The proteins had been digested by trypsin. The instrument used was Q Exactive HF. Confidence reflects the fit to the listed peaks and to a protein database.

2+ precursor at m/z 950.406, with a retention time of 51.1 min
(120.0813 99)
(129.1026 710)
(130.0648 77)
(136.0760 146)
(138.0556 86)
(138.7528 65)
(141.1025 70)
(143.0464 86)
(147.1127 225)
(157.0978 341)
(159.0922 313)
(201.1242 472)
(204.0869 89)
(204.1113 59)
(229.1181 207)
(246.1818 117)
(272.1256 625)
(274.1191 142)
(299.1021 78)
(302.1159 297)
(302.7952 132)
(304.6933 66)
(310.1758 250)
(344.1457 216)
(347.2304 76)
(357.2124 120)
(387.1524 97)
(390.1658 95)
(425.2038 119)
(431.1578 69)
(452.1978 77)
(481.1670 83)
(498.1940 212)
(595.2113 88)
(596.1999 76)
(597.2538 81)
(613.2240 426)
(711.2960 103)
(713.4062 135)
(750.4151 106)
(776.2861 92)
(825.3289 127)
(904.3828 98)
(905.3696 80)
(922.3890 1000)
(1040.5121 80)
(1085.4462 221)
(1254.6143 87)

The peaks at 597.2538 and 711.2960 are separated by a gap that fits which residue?
For a gap of 114.0422, the match is asparagine (N), with residue mass 114.0429.

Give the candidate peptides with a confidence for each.
GVDIDWEYPGGNGDDYK
Reliability: 99%
Runners-up: none in contention

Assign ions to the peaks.
y9 at 922.39; a2 at 129.10; b3 at 272.13; int(DI-CO) at 201.12; b2 at 157.10; immonium W at 159.09; int(DW) at 302.12; y2 at 310.18; y1 at 147.11; y10 at 1085.45; int(DID) at 344.15; int(PGGNGD) at 498.19; int(DI) at 229.12; immonium Y at 136.08; int(DW-CO) at 274.12; y8 at 825.33; y3 at 425.20; y6 at 711.30; y9-H2O at 904.38; int(EYP) at 390.17; y5 at 597.25; y9-NH3 at 905.37; int(DWE) at 431.16